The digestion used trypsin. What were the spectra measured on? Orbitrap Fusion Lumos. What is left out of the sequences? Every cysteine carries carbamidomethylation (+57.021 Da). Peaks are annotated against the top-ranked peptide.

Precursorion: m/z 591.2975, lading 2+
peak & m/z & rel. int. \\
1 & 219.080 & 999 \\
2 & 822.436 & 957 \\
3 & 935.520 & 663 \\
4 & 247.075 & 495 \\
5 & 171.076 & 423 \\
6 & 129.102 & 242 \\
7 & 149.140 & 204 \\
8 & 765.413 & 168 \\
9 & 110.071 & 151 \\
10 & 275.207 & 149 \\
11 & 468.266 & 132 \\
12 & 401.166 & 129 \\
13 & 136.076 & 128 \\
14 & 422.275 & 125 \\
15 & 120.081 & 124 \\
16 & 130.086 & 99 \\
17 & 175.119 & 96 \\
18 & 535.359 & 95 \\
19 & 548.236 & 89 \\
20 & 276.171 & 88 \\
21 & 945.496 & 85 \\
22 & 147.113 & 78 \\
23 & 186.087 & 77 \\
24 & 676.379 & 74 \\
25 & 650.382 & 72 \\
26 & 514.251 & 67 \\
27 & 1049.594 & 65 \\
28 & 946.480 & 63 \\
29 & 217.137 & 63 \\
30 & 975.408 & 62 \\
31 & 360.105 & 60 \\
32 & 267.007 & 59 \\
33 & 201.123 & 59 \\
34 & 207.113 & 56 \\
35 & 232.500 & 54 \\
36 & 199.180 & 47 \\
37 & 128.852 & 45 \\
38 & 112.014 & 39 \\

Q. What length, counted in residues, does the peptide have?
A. The peptide is 10 residues long.

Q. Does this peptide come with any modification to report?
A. The answer is no.

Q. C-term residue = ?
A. The residue is lysine (K).

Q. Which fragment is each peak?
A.
147.11,y1
275.21,y2
422.28,y3
535.36,y4
650.38,y5
765.41,y6
822.44,y7
935.52,y8
468.27,y8^2
247.08,b2
129.10,y1-H2O
130.09,y1-NH3
219.08,a2
276.17,int(FK)
401.17,int(LGDD)
120.08,imm. F

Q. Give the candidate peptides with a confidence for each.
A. DMLGDDLFKK, 0.99